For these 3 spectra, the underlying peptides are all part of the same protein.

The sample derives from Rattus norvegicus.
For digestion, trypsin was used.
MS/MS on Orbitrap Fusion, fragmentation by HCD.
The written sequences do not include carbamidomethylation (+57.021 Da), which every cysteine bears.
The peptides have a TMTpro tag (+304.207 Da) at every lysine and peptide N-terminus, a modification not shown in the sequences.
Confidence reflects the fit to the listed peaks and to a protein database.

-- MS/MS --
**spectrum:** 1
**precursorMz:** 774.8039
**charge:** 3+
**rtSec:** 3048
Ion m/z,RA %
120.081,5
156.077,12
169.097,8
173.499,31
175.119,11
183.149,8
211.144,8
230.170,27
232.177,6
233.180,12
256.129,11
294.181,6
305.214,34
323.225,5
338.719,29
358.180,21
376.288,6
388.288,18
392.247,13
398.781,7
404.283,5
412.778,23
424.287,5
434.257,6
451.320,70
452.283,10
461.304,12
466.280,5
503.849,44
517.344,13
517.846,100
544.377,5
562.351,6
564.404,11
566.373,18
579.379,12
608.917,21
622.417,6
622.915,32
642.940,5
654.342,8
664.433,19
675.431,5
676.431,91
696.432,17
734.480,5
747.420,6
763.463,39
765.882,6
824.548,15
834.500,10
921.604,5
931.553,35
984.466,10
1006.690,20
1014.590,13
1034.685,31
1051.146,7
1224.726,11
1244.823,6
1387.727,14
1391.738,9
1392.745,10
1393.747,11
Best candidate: SKPIPIM(ox)PASPQK - almost certain, 99%
Interpreted peaks: {"169.097": "internal PA", "183.149": "internal PI-28", "211.144": "internal PI", "256.129": "internal PAS", "305.214": "tag ion", "338.719": "y3(2+)", "358.180": "internal PIM(ox)", "392.247": "b1", "412.778": "b2(2+)", "451.320": "y1", "461.304": "b3(2+)", "466.280": "y6(2+)", "517.846": "b4(2+)", "562.351": "y2-17", "566.373": "b5(2+)", "579.379": "y2", "622.915": "b6(2+)", "676.431": "y3", "696.432": "b7(2+)", "763.463": "y4", "824.548": "b2", "834.500": "y5", "921.604": "b3", "931.553": "y6", "1006.690": "a4", "1014.590": "y7-64", "1034.685": "b4", "1224.726": "y9-64", "1244.823": "b6"}

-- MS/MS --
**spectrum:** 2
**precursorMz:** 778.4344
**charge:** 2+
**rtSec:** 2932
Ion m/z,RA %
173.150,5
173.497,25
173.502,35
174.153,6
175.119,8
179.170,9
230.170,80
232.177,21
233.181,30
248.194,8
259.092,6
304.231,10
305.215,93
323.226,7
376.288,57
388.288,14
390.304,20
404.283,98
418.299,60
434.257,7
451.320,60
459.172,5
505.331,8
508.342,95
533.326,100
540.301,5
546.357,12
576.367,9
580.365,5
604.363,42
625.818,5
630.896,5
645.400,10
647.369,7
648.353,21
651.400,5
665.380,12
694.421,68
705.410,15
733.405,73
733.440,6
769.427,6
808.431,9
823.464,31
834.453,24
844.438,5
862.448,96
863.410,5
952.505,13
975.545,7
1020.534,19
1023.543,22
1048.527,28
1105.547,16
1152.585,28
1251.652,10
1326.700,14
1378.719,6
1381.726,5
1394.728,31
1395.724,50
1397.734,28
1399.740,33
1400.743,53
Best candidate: VEAEEWGK - almost certain, 99%
Interpreted peaks: {"259.092": "internal EE", "305.215": "tag ion", "376.288": "a1", "404.283": "b1", "451.320": "y1", "459.172": "internal EAEE", "505.331": "a2", "508.342": "y2", "533.326": "b2", "576.367": "a3", "604.363": "b3", "694.421": "y3", "705.410": "a4", "733.405": "b4", "769.427": "parent-18(2+)", "823.464": "y4", "834.453": "a5", "844.438": "b5-18", "862.448": "b5", "952.505": "y5", "1020.534": "a6", "1023.543": "y6", "1048.527": "b6", "1105.547": "b7", "1152.585": "y7"}

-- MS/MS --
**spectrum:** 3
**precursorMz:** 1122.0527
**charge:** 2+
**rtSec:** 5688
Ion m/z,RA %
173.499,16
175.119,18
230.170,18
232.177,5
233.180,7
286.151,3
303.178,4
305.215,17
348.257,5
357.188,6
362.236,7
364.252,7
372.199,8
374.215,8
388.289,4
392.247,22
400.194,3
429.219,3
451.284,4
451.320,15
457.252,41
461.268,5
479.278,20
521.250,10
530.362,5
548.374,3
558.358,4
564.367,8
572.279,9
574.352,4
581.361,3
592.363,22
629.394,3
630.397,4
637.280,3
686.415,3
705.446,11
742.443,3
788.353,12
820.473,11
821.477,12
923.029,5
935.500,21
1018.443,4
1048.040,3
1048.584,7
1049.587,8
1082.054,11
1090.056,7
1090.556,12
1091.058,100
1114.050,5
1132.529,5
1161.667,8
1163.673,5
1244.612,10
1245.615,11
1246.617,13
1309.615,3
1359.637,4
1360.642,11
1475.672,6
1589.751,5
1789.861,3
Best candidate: SSLLDDLLTESEDM(ox)AQR - almost certain, 99%
Interpreted peaks: {"175.119": "y1", "286.151": "y2-17", "303.178": "y2", "305.215": "tag ion", "357.188": "y3-17", "364.252": "a1", "374.215": "y3", "392.247": "b1", "451.284": "a2", "457.252": "y4-64", "461.268": "b2-18", "479.278": "b2", "521.250": "y4", "564.367": "a3", "572.279": "y5-64", "574.352": "b3-18", "592.363": "b3", "705.446": "b4", "788.353": "y7-64", "820.473": "b5", "935.500": "b6", "1018.443": "y9-64", "1048.584": "b7", "1049.587": "b7 iso1", "1090.056": "parent-64(2+)", "1090.556": "parent-64(2+) iso1", "1161.667": "b8", "1244.612": "y11-64", "1245.615": "y11-64 iso1", "1246.617": "y11-64 iso2", "1359.637": "y12-64"}

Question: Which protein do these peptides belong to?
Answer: Dynamin-1-like protein (Dnm1l, O35303).

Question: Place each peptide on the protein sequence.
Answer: VEAEEWGK (98-105), SKPIPIMPASPQK (626-638), SSLLDDLLTESEDMAQR (712-728).

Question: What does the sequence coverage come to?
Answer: In residues: 38 of 755, or 5%.